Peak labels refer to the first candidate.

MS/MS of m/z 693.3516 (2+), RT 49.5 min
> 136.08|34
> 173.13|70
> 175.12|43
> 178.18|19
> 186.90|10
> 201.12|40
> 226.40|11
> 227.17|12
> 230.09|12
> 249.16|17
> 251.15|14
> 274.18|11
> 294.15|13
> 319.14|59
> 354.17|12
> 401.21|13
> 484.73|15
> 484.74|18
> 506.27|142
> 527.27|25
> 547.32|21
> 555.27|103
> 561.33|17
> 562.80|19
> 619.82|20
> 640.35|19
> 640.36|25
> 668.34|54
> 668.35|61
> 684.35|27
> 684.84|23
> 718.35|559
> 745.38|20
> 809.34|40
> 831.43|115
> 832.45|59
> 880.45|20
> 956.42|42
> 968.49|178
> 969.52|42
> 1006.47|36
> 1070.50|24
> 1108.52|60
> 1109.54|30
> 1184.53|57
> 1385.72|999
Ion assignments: 175.12: y1, 506.27: y4, 718.35: y6, 831.43: y7, 968.49: y8, 484.74: y8^2+, 562.80: y10^2+, 619.82: y11^2+, 319.14: b3, 555.27: b5, 668.35: b6, 880.45: b8, 527.27: a5, 684.35: prec-18^2+, 684.84: prec-17^2+, 251.15: internal-HI
Likeliest peptide: FNGVHIPDSPFR, probability 0.99
Mods: none
Monoisotopic mass: 1384.6888 Da
Error: -0.1 ppm
Share of listed intensity explained: 44%
Bonds covered: 8 of 11
Order taken from the database: P7-D8, S9-F11

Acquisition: This one is from Drosophila melanogaster. S2 nuclear extract immunoprecipitated with antibody-coupled protein A Sepharose, SDS elution, TCA precipitation, SDC reduction/alkylation, trypsin digestion, SDB-RPS StageTip cleanup; nanoLC C18 reverse phase, Orbitrap Fusion Lumos, DDA with HCD. Experimental condition: strain: S2 cells; material: nuclear extract; extract: immunoprecipitation eluate. Proteolysis was carried out with trypsin. Note that the instrument was Orbitrap Fusion Lumos.